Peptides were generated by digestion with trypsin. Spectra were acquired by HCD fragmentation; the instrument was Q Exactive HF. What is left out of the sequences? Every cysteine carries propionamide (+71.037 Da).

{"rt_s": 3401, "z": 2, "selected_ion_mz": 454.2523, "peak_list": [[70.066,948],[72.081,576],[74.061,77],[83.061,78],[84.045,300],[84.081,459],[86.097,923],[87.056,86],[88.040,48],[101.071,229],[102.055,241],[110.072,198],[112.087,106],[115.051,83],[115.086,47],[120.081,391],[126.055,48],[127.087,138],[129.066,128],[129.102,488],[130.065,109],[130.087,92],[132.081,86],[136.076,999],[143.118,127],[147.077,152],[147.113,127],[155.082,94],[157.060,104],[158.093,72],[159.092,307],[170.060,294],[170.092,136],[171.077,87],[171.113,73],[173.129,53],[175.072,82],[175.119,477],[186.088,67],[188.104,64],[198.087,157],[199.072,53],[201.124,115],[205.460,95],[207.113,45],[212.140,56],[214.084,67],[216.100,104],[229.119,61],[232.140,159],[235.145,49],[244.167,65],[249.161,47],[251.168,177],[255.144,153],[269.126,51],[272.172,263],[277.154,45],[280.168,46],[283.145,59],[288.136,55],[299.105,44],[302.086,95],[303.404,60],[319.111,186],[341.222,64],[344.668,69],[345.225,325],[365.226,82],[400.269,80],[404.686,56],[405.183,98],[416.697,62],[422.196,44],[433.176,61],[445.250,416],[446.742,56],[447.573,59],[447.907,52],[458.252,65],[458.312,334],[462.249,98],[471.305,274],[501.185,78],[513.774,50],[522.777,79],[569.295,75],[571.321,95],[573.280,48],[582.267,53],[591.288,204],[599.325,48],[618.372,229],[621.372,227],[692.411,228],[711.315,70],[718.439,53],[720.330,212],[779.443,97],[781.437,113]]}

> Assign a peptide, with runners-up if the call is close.
QSAYLLGR
Certainty: 0.99

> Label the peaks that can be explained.
immonium Y	136.076
immonium L/I	86.097
y1	175.119
parent-H2O^2	445.250
y4	458.312
y3	345.225
immonium Q-NH3	84.045
a1	101.071
y6	692.411
y5	621.372
y2	232.140
b2-H2O	198.087
immonium R-NH3	112.087
b2	216.100
y7	779.443
y1-NH3	158.093
a2	188.104
b4-NH3	433.176
b2-NH3	199.072
b3-H2O	269.126

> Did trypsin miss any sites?
No missed cleavages.